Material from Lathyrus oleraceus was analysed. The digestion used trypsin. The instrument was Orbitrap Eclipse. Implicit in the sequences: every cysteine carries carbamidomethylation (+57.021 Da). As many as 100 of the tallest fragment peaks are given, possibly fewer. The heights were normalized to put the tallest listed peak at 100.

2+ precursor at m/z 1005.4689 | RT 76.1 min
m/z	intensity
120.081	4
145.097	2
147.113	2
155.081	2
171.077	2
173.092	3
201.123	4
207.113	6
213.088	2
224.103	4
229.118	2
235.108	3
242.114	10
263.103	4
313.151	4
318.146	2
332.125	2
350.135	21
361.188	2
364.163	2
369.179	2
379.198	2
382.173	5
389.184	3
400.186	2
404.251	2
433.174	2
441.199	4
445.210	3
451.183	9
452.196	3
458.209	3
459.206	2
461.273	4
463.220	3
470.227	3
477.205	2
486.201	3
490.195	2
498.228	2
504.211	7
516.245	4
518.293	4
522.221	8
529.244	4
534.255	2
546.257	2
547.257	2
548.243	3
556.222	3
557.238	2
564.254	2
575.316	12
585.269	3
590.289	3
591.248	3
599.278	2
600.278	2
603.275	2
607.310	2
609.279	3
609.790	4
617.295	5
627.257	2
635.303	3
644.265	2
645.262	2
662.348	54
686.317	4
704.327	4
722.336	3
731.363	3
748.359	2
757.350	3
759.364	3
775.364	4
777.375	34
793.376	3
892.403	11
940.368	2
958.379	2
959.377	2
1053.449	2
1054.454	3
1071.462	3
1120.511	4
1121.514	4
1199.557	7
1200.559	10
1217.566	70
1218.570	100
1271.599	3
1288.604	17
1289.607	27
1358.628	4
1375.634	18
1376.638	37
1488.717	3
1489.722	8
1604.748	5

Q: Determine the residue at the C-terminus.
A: Lysine, i.e. K.

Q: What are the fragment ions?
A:
120.081  Imm-F
145.097  a2
147.113  y1
155.081  b2-H2O
173.092  b2
201.123  internal LS
207.113  internal SF-CO
213.088  internal PD
229.118  internal DL
235.108  internal SF
242.114  b3-H2O
263.103  internal FD
332.125  internal SFD-H2O
350.135  internal SFD
389.184  b4-H2O
404.251  y4
441.199  internal PDLD
451.183  internal TSFD
461.273  y5
463.220  internal SFDL
504.211  b5-H2O
518.293  y6
522.221  b5
556.222  internal PDLDN[Deamidated]
575.316  y7
600.278  y13-H2O^2+
607.310  a6
617.295  b6-H2O
635.303  b6
662.348  y8
704.327  b7-H2O
722.336  b7
759.364  y9-H2O
775.364  b8-H2O
777.375  y9
793.376  b8
892.403  y10
1120.511  y12
1121.514  y12 13C
1199.557  y13-H2O
1200.559  y13-H2O 13C
1217.566  y13
1218.570  y13 13C
1288.604  y14
1375.634  y15
1488.717  y16

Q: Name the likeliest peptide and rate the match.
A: ATSFDLSAPDLDN[Deamidated]SGGGGSIK, 98%

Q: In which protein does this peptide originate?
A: Protein FATTY ACID EXPORT 2, chloroplastic (KIW84_040727, A0A9D5AQ56, Pisum sativum), residues 61 to 81 (other genes whose proteins hold it: 1).

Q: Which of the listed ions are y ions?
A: y1, y4, y5, y6, y7, y8, y9, y10, y12, y13, y14, y15 and y16.